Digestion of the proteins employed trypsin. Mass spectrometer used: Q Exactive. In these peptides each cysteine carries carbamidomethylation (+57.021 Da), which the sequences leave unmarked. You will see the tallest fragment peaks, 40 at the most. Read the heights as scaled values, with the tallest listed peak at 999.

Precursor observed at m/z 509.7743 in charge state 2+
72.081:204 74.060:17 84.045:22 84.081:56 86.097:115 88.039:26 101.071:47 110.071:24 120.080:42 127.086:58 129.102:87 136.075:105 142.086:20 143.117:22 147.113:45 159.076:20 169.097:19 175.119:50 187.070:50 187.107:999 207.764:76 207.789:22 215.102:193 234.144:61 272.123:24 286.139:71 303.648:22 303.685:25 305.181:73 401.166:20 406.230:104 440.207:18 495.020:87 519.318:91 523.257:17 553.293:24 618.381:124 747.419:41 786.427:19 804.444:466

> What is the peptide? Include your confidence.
{"DVGEVLTASK": 0.99}

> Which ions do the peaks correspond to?
147.113 = y1, 234.144 = y2, 305.181 = y3, 406.230 = y4, 519.318 = y5, 618.381 = y6, 747.419 = y7, 804.444 = y8, 215.102 = b2, 272.123 = b3, 401.166 = b4, 129.102 = y1-H2O, 786.427 = y8-H2O, 88.039 = a1, 187.107 = a2, 159.076 = AS internal, 187.070 = GE internal, 286.139 = VGE internal, 72.081 = V immonium, 74.060 = T immonium, 84.045 = E-H2O immonium, 84.081 = K-NH3 immonium, 86.097 = L/I immonium

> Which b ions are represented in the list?
b2, b3 and b4.

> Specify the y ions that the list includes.
y1, y2, y3, y4, y5, y6, y7 and y8.

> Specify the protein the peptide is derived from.
Aldehyde dehydrogenase family protein (DM43_25, A0AA88Z190, Burkholderia cepacia), residues 218 to 227 (not unique: other genes encoding it, 4).